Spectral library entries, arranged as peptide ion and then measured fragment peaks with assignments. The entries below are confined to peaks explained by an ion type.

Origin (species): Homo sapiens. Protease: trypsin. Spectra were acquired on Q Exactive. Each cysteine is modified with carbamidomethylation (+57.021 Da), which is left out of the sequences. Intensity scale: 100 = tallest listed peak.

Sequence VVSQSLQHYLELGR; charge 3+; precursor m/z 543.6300
171.149, 100 a2
715.871, 77 y12++
887.471, 63 y7
750.411, 52 y6
1015.527, 35 y8
216.097, 35 internal SQ
587.351, 34 y5
199.144, 29 b2
1215.649, 26 y10
608.328, 25 y10++
175.119, 24 y1
143.118, 23 internal LG-CO
173.128, 21 internal SL-CO
345.223, 21 y3
201.123, 19 internal SL
474.266, 19 y4
765.406, 18 y13++
303.130, 17 internal SQS
663.846, 16 y11-NH3++
444.239, 16 y7++
285.118, 15 internal SQS-H2O
171.112, 13 internal LG
232.140, 13 y2
1128.606, 11 y9
663.344, 8 y11-H2O++
158.092, 8 y1-NH3
Chance of being right: 0.99

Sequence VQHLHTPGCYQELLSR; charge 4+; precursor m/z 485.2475
375.234, 100 y3
488.318, 69 y4
617.360, 61 y5
262.150, 42 y2
515.747, 42 b9++
175.119, 37 y1
716.382, 22 b6
245.124, 15 y2-NH3
599.352, 15 y5-H2O
365.189, 14 b3
506.742, 13 b9-H2O++
597.279, 13 b10++
228.133, 13 b2
728.392, 13 y6-NH3
435.734, 12 b8++
615.336, 11 b5
251.150, 11 internal HL
1030.490, 11 b9
201.123, 10 internal LS
661.301, 8 b11++
315.111, 8 internal PGC
158.092, 8 y1-NH3
Chance of being right: 0.99

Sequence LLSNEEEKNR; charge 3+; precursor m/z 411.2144
503.231, 100 y8++
199.180, 72 a2
559.774, 34 y9++
675.338, 30 y5
804.380, 25 y6
546.300, 23 y4
459.716, 23 y7++
289.163, 21 y2
417.257, 13 y3
227.175, 12 b2
494.721, 12 y8-NH3++
393.689, 12 y6-H2O++
175.118, 12 y1
918.431, 10 y7
550.768, 8 y9-H2O++
402.692, 7 y6++
Chance of being right: 0.99

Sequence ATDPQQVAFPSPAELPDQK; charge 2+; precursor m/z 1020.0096
1081.548, 100 y10
487.251, 99 y4
1299.655, 59 y12
354.177, 57 internal PQQ
226.118, 44 internal PQ
1228.617, 41 y11
897.457, 41 y8
453.247, 30 internal PQQV
740.351, 28 b7
595.307, 25 internal PSPAEL
275.171, 24 y2
958.455, 22 b9
341.144, 21 internal DPQ
811.392, 18 b8
524.283, 18 internal PQQVA
600.330, 17 y5
723.333, 14 b7-NH3
258.145, 14 y2-NH3
641.286, 13 b6
147.112, 13 y1
513.228, 12 b5
722.345, 11 b7-H2O
876.450, 10 y16++
1064.533, 10 y10-NH3
482.227, 9 internal PSPAE
671.353, 8 internal PQQVAF
Chance of being right: 0.99

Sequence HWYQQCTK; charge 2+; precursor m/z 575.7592
827.364, 100 y6
296.149, 92 a2
324.145, 71 b2
1014.459, 51 y7 iso1
1013.448, 41 y7
408.191, 37 y3
159.091, 32 imm(W)
147.112, 22 y1
743.330, 19 b5
664.302, 19 y5
487.207, 18 b3
519.222, 17 y4-NH3
469.199, 16 b3-H2O
536.252, 14 y4
615.273, 14 b4
248.159, 12 y2
420.187, 10 internal YQQ
Chance of being right: 0.99

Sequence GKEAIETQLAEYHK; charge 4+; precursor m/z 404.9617
647.311, 100 y5
386.202, 86 b4
436.220, 68 y7-NH3++
760.396, 59 y6
284.170, 47 y2
447.235, 44 y3
186.123, 39 b2
576.276, 38 y4
499.287, 34 b5
147.112, 29 y1
266.160, 26 y2-H2O
297.155, 25 b3-H2O
550.770, 23 y9-H2O++
315.165, 22 b3
435.727, 20 y7-H2O++
324.164, 17 y5++
871.430, 16 y7-NH3
Chance of being right: 0.99